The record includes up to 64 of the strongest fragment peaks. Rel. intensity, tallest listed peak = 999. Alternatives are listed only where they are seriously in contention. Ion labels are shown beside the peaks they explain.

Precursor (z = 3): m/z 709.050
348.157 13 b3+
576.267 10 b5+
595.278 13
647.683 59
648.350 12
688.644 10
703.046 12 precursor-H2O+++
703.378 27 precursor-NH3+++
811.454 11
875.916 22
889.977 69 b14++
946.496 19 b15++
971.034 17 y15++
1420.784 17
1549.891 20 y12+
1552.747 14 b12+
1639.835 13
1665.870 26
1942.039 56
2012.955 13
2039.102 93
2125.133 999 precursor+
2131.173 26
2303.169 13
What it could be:
#1 SPYIDKITH[Carbamidomethyl]YNYLILSK [0.20]
#2 SPYIDK[Carbamidomethyl]ITHYNYLILSK [0.15]
Neutral mass: 2124.128 Da

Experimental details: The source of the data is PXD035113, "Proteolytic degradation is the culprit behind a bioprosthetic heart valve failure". Source organism: Homo sapiens. Peptides were produced with trypsin as the protease. Run on maXis.